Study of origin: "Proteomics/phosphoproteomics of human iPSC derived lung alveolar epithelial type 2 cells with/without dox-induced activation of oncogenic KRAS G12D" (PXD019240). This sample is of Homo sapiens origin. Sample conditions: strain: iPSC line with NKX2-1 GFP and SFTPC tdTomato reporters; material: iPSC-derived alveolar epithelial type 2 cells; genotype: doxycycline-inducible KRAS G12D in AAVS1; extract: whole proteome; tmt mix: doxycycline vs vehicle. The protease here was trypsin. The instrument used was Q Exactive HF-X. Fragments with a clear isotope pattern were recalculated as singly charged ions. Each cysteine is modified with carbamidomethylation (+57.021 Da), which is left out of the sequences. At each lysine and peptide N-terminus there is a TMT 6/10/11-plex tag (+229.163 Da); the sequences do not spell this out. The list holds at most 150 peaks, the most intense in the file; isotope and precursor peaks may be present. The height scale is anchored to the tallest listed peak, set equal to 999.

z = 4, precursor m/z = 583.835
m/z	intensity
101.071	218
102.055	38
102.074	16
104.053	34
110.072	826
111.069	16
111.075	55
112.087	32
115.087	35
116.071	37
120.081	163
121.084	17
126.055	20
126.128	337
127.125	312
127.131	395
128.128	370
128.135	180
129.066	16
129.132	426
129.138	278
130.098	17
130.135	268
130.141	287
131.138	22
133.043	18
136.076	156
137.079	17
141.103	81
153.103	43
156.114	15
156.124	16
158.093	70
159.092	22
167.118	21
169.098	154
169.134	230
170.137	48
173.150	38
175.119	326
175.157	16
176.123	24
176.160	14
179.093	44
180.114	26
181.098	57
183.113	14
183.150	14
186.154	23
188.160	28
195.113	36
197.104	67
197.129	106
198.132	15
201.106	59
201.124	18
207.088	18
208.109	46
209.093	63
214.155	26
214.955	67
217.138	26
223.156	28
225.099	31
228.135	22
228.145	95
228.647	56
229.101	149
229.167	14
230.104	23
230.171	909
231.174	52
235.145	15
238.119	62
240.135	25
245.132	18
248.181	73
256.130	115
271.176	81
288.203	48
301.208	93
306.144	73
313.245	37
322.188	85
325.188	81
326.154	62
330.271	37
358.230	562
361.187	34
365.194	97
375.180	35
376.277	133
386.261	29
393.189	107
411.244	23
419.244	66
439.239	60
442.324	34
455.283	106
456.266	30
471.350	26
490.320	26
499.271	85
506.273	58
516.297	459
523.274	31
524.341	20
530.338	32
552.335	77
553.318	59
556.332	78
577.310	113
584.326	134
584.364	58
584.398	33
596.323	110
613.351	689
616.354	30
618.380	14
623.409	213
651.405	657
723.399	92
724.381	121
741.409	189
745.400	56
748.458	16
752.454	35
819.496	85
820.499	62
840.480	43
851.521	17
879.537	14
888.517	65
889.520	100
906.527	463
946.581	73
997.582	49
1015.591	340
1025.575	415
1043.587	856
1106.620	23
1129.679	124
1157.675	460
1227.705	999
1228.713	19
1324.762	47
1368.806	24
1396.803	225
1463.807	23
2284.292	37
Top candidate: AGPPVPASHIAPAPVQPPMIR (prob. 99%)
Modifications: only the fixed ones
Explained intensity: 79%
Cleavages seen: 18 of 20
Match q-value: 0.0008
Source protein: AT-rich interactive domain-containing protein 1A (ARID1A, O14497)
Position in protein: 1616-1636
Taxon: Homo sapiens
Residues the ladder does not order: I10-A11, A13-P14
Peak assignments: y1+ at 175.119 | y2+ at 288.203 | y3+ at 419.244 | y4+ at 516.297 | y5+ at 613.351 | y6+ at 741.409 | y7+ at 840.480 | y10++ at 553.318 | b1+ at 301.208 | b2+ at 358.230 | b3+ at 455.283 | b4+ at 552.335 | b5+ at 651.405 | b6+ at 748.458 | b7+ at 819.496 | b8+ at 906.527 | b9+ at 1043.587 | b11+ at 1227.705 | b12+ at 1324.762 | y1-NH3+ at 158.093 | y2-NH3+ at 271.176 | y4-NH3+ at 499.271 | y5-NH3+ at 596.323 | y6-NH3+ at 724.381 | b8-H2O+ at 888.517 | b9-H2O+ at 1025.575 | a4+ at 524.341 | a5+ at 623.409 | a9+ at 1015.591 | int(PA-CO) at 141.103 | int(PP-CO) at 167.118 | int(PA) at 169.098 | int(PV-CO) at 169.134 | int(PP) at 195.113 | int(SH-CO) at 197.104 | int(PV) at 197.129 | int(PM-CO) at 201.106 | int(SH-H2O) at 207.088 | int(MI-CO) at 217.138 | int(SH) at 225.099 | int(VQ) at 228.135 | int(PM) at 229.101 | int(PAS-H2O) at 238.119 | int(APA) at 240.135 | int(MI) at 245.132 | int(PAS) at 256.130 | int(HIA) at 322.188 | int(PVQ) at 325.188 | int(PPM) at 326.154 | int(PASH) at 393.189 | int(PPMI) at 439.239 | int(PASHI) at 506.273 | int(PASHIA) at 577.310 | imm Q at 101.071 | imm M at 104.053 | imm H at 110.072 | imm R-NH3 at 112.087 | cleaved tag at 230.171 | reporter ion at 126.128 | reporter ion at 127.125 | reporter ion at 127.131 | reporter ion at 128.128 | reporter ion at 128.135 | reporter ion at 129.132 | reporter ion at 129.138 | reporter ion at 130.135 | reporter ion at 130.141 | reporter ion at 131.138 | imm Q 13C at 102.074 | imm H 13C at 111.075 | int(PV-CO) 13C at 170.137 | y1+ 13C at 176.123 | int(PV) 13C at 198.132 | int(PM) 13C at 230.104 | cleaved tag 13C at 231.174 | b7+ 13C at 820.499 | b11+ 13C at 1228.713